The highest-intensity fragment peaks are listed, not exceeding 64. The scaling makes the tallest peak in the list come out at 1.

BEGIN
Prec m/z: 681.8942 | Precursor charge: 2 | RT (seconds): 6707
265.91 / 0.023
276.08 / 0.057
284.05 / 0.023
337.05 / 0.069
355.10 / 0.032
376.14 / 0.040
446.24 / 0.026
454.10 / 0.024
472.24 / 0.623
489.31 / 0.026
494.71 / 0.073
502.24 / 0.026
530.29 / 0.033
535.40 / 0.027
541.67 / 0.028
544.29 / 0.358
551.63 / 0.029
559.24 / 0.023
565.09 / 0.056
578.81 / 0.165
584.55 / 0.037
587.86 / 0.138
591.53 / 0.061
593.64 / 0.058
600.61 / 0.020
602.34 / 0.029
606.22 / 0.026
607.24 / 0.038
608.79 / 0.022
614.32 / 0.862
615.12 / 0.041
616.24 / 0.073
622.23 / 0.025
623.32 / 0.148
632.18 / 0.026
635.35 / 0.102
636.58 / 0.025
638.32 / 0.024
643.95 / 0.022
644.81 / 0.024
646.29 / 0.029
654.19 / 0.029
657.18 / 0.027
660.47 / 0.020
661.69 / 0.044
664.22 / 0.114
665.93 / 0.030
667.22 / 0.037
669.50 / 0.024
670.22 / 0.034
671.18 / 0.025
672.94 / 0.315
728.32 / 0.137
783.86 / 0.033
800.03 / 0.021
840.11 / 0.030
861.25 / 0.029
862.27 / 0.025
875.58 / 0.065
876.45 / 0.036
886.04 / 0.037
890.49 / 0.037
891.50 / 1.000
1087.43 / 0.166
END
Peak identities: y3 +SAV (276.08); y5 +PV (472.24); y6 +Y (635.35); b6 (728.32); b7 +Y (891.50); b9 +PV (1087.43); y5-H2O (454.10); a4 (530.29); prec-H2O 2+ (672.94)
Sequence: [TMT6plex]-ALSGGLYPVSAV [fair]
Neutral mass: 1361.774 Da

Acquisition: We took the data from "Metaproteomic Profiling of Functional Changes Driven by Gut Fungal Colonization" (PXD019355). Sample species: Mus musculus. Digest: trypsin. Run on Orbitrap Fusion Lumos, fragmented with CID. The fragment scans are low resolution (about ±0.5 m/z).